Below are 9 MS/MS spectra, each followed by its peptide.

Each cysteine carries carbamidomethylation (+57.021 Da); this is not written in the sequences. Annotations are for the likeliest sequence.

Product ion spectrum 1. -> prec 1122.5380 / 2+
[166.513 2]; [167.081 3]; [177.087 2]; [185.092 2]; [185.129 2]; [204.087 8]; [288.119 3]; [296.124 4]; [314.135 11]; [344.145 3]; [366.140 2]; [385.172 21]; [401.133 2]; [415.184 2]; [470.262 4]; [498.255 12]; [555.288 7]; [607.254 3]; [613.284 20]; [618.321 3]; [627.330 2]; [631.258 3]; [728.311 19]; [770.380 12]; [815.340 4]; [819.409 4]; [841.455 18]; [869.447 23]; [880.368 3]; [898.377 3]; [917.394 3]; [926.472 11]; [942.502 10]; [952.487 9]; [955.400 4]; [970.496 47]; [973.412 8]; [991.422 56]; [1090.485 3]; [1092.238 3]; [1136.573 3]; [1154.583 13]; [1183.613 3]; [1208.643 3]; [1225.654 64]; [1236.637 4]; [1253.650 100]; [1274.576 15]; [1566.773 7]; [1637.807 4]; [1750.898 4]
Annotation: 177.09 [y2] | 607.25 [y6] | 991.42 [y10] | 1090.49 [y11] | 1274.58 [y13] | 555.29 [b5] | 770.38 [b7] | 869.45 [b8] | 970.50 [b9] | 1154.58 [b11] | 1253.65 [b12] | 627.33 [b12^2+] | 1566.77 [b15] | 1637.81 [b16] | 819.41 [b16^2+] | 1750.90 [b17] | 973.41 [y10-18] | 952.49 [b9-18] | 1136.57 [b11-18] | 618.32 [b12-18^2+] | 841.46 [a8] | 942.50 [a9] | 1225.65 [a12] | 167.08 [internal PS-18] | 185.09 [internal PS] | 185.13 [internal AL] | 288.12 [internal SEA] | 296.12 [internal PSE-18] | 314.14 [internal PSE] | 344.15 [internal LDD] | 385.17 [internal PSEA] | 415.18 [internal ALDD] | 498.26 [internal PSEAL] | 613.28 [internal PSEALD]
Sequence: APETRSQVTPSVPSEALDDSTG
Assignment confidence: highly likely

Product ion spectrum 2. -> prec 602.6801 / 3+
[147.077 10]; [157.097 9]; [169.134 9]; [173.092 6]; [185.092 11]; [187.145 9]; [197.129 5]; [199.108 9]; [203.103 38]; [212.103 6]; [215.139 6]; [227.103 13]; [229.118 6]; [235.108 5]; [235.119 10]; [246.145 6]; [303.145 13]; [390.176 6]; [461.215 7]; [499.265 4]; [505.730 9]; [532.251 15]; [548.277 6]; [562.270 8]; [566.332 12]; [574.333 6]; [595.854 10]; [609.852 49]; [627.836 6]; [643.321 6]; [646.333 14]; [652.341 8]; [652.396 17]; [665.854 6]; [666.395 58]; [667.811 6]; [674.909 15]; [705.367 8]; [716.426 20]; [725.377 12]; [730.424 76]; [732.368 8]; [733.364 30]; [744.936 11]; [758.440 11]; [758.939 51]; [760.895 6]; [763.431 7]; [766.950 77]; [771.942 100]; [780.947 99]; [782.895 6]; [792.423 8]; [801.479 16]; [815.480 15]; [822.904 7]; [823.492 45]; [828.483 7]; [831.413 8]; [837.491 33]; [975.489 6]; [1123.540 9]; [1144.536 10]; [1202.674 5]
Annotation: 246.15 [y2] | 185.09 [b2] | 574.33 [b10^2+] | 609.85 [b11^2+] | 666.40 [b12^2+] | 730.42 [b13^2+] | 780.95 [b14^2+] | 837.49 [b15^2+] | 229.12 [y2-17] | 771.94 [b14-18^2+] | 828.48 [b15-18^2+] | 157.10 [a2] | 187.15 [internal TI-28] | 197.13 [internal TI-18] | 199.11 [internal TP] | 215.14 [internal TI]
Sequence: SPLPRERTPLALQTIN
Assignment confidence: highly likely

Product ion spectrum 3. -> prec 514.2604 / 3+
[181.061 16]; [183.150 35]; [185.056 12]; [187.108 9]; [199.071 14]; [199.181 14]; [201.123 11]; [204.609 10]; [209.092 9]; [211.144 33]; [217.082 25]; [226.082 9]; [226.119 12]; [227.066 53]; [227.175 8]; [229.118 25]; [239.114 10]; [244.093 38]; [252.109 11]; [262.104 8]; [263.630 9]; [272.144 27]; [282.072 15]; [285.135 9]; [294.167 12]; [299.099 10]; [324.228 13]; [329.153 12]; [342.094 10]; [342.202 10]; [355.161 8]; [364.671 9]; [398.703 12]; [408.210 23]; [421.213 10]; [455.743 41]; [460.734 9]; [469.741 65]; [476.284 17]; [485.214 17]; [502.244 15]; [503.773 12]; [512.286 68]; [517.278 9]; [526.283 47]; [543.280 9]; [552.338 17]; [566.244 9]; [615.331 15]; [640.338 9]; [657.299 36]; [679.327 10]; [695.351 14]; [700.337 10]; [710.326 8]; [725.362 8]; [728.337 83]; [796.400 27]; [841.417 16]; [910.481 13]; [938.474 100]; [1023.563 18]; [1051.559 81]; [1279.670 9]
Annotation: 262.10 [y2] | 657.30 [b5] | 329.15 [b5^2+] | 728.34 [b6] | 364.67 [b6^2+] | 938.47 [b8] | 469.74 [b8^2+] | 1051.56 [b9] | 526.28 [b9^2+] | 1279.67 [b11] | 640.34 [b11^2+] | 244.09 [y2-18] | 226.12 [b2-18] | 355.16 [b3-18] | 252.11 [b4-17^2+] | 710.33 [b6-18] | 460.73 [b8-18^2+] | 517.28 [b9-18^2+] | 700.34 [a6] | 910.48 [a8] | 1023.56 [a9] | 183.15 [internal PL-28] | 199.18 [internal LI-28] | 201.12 [internal ID-28] | 211.14 [internal PL] | 227.18 [internal LI] | 229.12 [internal ID] | 285.14 [internal FH] | 324.23 [internal PLI] | 342.20 [internal IID] | 485.21 [internal EFHA] | 552.34 [internal PLIID]
Sequence: DKEFHAPLIIDEN
Assignment confidence: highly likely

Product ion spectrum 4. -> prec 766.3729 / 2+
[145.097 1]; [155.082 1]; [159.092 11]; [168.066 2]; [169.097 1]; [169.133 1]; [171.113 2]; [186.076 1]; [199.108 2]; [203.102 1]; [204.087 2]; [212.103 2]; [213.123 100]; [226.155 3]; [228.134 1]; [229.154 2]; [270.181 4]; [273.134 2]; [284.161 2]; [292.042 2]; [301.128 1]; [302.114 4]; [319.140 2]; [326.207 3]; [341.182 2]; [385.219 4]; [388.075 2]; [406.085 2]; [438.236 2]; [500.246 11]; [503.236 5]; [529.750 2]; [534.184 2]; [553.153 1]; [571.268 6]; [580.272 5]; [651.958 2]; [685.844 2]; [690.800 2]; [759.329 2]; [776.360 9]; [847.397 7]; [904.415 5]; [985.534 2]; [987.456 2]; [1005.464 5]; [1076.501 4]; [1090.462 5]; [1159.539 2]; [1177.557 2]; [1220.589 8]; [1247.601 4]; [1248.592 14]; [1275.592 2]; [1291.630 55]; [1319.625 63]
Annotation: 213.12 [y2] | 284.16 [y3] | 385.22 [b3] | 500.25 [b4] | 776.36 [b6] | 847.40 [b7] | 904.42 [b8] | 1005.46 [b9] | 503.24 [b9^2+] | 1076.50 [b10] | 1177.56 [b11] | 1248.59 [b12] | 1319.63 [b13] | 438.24 [y5-18] | 759.33 [b6-17] | 987.46 [b9-18] | 529.75 [b10-18^2+] | 1159.54 [b11-18] | 580.27 [b11-18^2+] | 1220.59 [a12] | 1291.63 [a13] | 169.10 [internal AP] | 341.18 [internal TAAP]
Sequence: RLDDFEAGTATAAPP
Assignment confidence: almost certain

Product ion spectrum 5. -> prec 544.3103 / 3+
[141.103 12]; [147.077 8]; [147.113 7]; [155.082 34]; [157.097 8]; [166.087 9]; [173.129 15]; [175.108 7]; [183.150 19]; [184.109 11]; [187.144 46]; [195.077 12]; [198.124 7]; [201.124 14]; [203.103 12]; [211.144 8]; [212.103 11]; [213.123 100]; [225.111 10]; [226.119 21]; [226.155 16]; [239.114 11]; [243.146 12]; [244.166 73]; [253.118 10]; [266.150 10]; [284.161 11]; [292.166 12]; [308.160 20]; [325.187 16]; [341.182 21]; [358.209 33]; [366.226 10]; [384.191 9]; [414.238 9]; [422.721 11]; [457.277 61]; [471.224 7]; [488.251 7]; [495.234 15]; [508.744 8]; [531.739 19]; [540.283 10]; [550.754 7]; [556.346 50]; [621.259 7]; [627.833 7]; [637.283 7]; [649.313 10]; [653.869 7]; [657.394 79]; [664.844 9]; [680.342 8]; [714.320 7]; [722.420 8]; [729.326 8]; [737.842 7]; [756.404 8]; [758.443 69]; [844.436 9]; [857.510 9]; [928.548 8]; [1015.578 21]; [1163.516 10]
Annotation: 147.11 [y1] | 244.17 [y2] | 358.21 [y3] | 457.28 [y4] | 556.35 [y5] | 657.39 [y6] | 758.44 [y7] | 857.51 [y8] | 928.55 [y9] | 1015.58 [y10] | 653.87 [y12^2+] | 212.10 [b2] | 325.19 [b3] | 488.25 [b4] | 226.16 [y2-18] | 341.18 [y3-17] | 195.08 [b2-17] | 308.16 [b3-17] | 471.22 [b4-17] | 756.40 [b7-18] | 184.11 [a2] | 173.13 [internal VT-28] | 175.11 [internal TT-28] | 183.15 [internal PI-28] | 201.12 [internal VT] | 203.10 [internal TT] | 211.14 [internal PI] | 292.17 [internal YK] | 414.24 [internal TVVN]
Sequence: NPIYKSAVTTVVNPK
Assignment confidence: almost certain

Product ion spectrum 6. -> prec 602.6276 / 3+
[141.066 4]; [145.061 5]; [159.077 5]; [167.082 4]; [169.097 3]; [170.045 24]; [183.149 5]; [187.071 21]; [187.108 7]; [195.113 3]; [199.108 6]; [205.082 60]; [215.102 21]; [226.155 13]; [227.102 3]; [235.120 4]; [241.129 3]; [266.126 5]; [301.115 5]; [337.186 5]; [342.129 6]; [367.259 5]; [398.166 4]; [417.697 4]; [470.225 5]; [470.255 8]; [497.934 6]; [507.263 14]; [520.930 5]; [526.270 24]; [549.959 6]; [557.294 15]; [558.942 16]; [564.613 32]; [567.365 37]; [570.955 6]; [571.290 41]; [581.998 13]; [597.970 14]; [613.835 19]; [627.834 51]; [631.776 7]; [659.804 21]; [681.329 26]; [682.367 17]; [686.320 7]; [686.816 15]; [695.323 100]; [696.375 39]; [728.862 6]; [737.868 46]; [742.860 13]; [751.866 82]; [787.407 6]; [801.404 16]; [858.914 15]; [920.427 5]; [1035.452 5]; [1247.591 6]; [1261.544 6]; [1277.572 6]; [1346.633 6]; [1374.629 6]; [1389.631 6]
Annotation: 205.08 [y2] | 226.16 [b2] | 470.23 [b4] | 659.80 [b12^2+] | 1389.63 [b13] | 695.32 [b13^2+] | 751.87 [b14^2+] | 801.40 [b15^2+] | 858.91 [b16^2+] | 187.07 [y2-18] | 337.19 [b3-18] | 169.10 [b3-18^2+] | 227.10 [b4-17^2+] | 686.32 [b13-18^2+] | 686.82 [b13-17^2+] | 742.86 [b14-18^2+] | 342.13 [internal PED]
Sequence: KPEDYQGGRTGEAIVDA
Assignment confidence: highly likely

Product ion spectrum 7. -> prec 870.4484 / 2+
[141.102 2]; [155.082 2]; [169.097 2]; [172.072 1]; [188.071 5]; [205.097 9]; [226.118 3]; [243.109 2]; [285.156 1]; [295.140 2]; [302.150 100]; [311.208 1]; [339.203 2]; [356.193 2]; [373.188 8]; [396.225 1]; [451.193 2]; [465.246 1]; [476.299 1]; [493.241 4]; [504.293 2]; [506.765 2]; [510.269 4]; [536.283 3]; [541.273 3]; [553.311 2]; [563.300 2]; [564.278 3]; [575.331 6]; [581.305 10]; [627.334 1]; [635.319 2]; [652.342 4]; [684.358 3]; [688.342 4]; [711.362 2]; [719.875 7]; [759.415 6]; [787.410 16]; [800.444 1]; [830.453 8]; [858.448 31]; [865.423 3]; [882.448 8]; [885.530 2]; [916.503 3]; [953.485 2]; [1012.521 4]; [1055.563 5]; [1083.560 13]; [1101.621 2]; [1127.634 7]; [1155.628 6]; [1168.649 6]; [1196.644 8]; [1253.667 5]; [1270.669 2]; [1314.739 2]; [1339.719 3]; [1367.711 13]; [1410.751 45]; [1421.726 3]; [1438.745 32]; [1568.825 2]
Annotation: 205.10 [y1] | 302.15 [y2] | 373.19 [y3] | 882.45 [y9] | 953.49 [y10] | 169.10 [b2] | 541.27 [b5] | 688.34 [b6] | 787.41 [b7] | 858.45 [b8] | 1012.52 [b10] | 506.77 [b10^2+] | 1083.56 [b11] | 1196.64 [b12] | 1253.67 [b13] | 627.33 [b13^2+] | 1367.71 [b14] | 684.36 [b14^2+] | 1438.75 [b15] | 719.88 [b15^2+] | 865.42 [y9-17] | 1421.73 [b15-17] | 711.36 [b15-17^2+] | 141.10 [a2] | 759.42 [a7] | 830.45 [a8] | 1055.56 [a11] | 1168.65 [a12] | 1339.72 [a14] | 1410.75 [a15] | 155.08 [internal PG] | 172.07 [internal GN] | 226.12 [internal APG] | 243.11 [internal GNA] | 285.16 [internal LGN] | 339.20 [internal PGAL] | 356.19 [internal ALGN] | 396.23 [internal PGALG] | 504.29 [internal TRFV] | 510.27 [internal PGALGN]
Sequence: APDTRFVAPGALGNAPW
Assignment confidence: almost certain

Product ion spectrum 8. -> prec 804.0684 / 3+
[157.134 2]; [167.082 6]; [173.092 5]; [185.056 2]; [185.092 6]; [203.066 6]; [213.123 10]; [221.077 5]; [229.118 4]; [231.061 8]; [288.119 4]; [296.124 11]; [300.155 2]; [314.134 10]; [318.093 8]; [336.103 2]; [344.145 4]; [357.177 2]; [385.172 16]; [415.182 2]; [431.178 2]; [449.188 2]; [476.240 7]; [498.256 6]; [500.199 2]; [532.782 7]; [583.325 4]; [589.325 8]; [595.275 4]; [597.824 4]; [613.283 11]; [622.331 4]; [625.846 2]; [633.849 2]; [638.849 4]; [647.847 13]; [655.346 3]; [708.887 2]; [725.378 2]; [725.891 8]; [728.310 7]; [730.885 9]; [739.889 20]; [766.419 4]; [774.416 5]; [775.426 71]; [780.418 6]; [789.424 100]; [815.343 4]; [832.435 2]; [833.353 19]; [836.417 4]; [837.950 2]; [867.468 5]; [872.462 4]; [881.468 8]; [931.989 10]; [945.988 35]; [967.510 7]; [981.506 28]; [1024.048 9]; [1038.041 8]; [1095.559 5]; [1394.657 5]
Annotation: 221.08 [y2] | 336.10 [y3] | 449.19 [y4] | 833.35 [y8] | 622.33 [b6] | 647.85 [b12^2+] | 739.89 [b14^2+] | 789.42 [b15^2+] | 837.95 [b16^2+] | 881.47 [b17^2+] | 945.99 [b18^2+] | 981.51 [b19^2+] | 1038.04 [b20^2+] | 1095.56 [b21^2+] | 203.07 [y2-18] | 318.09 [y3-18] | 431.18 [y4-18] | 815.34 [y8-18] | 730.89 [b14-18^2+] | 780.42 [b15-18^2+] | 872.46 [b17-18^2+] | 167.08 [internal PS-18] | 185.09 [internal PS] | 229.12 [internal LD] | 231.06 [internal DD] | 288.12 [internal SEA] | 296.12 [internal PSE-18] | 300.16 [internal ALD] | 314.13 [internal PSE] | 344.15 [internal LDD] | 385.17 [internal PSEA] | 415.18 [internal ALDD] | 498.26 [internal PSEAL] | 613.28 [internal PSEALD]
Sequence: PARAPETRSQVTPSVPSEALDDS
Assignment confidence: highly likely

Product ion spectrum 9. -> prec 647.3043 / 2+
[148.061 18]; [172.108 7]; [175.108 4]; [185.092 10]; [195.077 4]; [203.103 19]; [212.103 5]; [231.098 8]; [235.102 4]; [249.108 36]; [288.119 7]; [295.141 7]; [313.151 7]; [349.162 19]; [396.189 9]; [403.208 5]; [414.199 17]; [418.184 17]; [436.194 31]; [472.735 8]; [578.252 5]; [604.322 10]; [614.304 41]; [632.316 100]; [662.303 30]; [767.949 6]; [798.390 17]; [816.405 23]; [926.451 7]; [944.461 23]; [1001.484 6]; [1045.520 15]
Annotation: 148.06 [y1] | 249.11 [y2] | 662.30 [y6] | 212.10 [b3] | 349.16 [b4] | 436.19 [b5] | 632.32 [b7] | 816.41 [b9] | 944.46 [b10] | 472.74 [b10^2+] | 1045.52 [b11] | 231.10 [y2-18] | 418.18 [b5-18] | 614.30 [b7-18] | 798.39 [b9-18] | 926.45 [b10-18] | 604.32 [a7] | 175.11 [internal TT-28] | 185.09 [internal SP] | 203.10 [internal TT] | 295.14 [internal PSQ-18] | 313.15 [internal PSQ] | 414.20 [internal PSQT]
Sequence: GPGHSPVPSQTTE
Assignment confidence: highly likely

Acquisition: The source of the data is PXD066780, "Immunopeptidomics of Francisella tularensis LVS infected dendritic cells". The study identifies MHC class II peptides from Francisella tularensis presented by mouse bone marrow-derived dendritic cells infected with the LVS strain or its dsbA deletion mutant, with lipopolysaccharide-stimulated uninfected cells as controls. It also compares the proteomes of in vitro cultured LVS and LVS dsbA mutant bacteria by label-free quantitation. Take into account that no protease digestion was applied to these peptides. Measured on Q Exactive.